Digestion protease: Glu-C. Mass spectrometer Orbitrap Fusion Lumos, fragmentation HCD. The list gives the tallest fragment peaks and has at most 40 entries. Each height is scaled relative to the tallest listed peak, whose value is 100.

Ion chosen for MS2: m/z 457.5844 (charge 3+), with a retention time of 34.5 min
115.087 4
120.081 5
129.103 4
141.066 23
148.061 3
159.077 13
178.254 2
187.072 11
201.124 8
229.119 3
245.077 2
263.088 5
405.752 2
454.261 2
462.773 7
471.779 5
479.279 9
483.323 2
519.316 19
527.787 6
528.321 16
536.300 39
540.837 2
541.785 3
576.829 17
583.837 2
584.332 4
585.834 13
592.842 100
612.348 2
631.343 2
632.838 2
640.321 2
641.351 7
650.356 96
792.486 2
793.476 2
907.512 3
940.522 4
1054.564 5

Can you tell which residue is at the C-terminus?
That is glutamate (E).

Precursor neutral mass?
M = (m/z − 1.00728) × 3 = 1369.731 Da.

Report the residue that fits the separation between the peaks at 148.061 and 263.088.
Subtraction gives 115.027, which matches the residue mass of aspartate (D) (115.027).

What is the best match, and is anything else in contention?
ADINGLRRVLDE
Reliability: confident

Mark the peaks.
* 148.061 = y1
* 263.088 = y2
* 631.343 = y5
* 479.279 = y8(2+)
* 536.300 = y9(2+)
* 592.842 = y10(2+)
* 650.356 = y11(2+)
* 187.072 = b2
* 612.348 = b11(2+)
* 245.077 = y2-H2O
* 940.522 = y8-NH3
* 1054.564 = y9-NH3
* 527.787 = y9-NH3(2+)
* 583.837 = y10-H2O(2+)
* 584.332 = y10-NH3(2+)
* 641.351 = y11-H2O(2+)
* 159.077 = a2
* 201.124 = int DI-CO
* 229.119 = int DI

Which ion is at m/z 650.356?
The ion at m/z 650.356 is y11(2+), corresponding to the last 11 residues (DINGLRRVLDE), charge 2+.

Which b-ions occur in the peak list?
b2 and b11.

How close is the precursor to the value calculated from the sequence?
Calculated m/z: 457.5844; error: 0.0 ppm.

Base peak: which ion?
The peak at m/z 592.842 comes from y10(2+), that is, the last 10 residues (INGLRRVLDE), charge 2+.